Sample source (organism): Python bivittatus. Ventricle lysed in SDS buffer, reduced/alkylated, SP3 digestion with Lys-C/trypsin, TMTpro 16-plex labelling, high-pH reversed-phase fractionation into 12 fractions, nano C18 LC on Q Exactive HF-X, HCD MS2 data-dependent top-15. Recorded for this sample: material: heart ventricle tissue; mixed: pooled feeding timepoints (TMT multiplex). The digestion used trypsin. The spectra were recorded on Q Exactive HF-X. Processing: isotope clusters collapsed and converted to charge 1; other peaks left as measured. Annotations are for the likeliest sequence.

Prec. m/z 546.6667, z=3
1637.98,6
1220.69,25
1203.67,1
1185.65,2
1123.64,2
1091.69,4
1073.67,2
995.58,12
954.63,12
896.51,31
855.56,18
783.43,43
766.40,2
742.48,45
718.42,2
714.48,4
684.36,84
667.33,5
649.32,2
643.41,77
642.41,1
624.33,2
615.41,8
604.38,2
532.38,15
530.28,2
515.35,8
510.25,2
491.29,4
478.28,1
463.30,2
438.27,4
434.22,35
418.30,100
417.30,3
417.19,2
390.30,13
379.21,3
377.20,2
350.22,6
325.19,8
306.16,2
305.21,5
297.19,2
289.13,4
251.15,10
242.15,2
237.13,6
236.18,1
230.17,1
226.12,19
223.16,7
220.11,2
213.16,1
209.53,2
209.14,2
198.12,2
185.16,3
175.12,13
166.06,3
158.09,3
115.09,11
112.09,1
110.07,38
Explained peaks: 175.12: y1, 306.16: y2, 377.20: y3, 434.22: y4, 684.36: y6, 783.43: y7, 896.51: y8, 995.58: y9, 1123.64: y10, 1220.69: y11, 418.30: b1, 515.35: b2, 643.41: b3, 742.48: b4, 855.56: b5, 954.63: b6, 1091.69: b7, 158.09: y1-NH3, 289.13: y2-NH3, 417.19: y4-NH3, 530.28: y5-NH3, 667.33: y6-NH3, 766.40: y7-NH3, 1203.67: y11-NH3, 1073.67: b7-H2O, 390.30: a1, 615.41: a3, 714.48: a4, 1637.98: p, 185.16: internal-VL-CO, 198.12: internal-PQ-CO, 209.14: internal-VH-CO, 213.16: internal-VL, 223.16: internal-HL-CO, 226.12: internal-PQ, 237.13: internal-VH, 242.15: internal-LGA, 251.15: internal-HL, 325.19: internal-PQV, 350.22: internal-LVH, 379.21: internal-HLGA, 438.27: internal-PQVL, 463.30: internal-LVHL, 110.07: H immonium, 112.09: R-NH3 immonium, 305.21: cleaved tag
Suggested sequence: (tmtpro)-IPQVLVHLGAMR - 99%
Formula: C68[13C]7H129N19[15N]2O17S; Monoisotopic mass: 1636.9772 Da; Error: +0.7 ppm; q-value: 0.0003; Protein: Queuosine 5'-phosphate N-glycosylase/hydrolase (CUNH9orf64, A0A9F2WFL8); Residues: 242-253; Taxon: Python bivittatus; Stretches of unproven order: none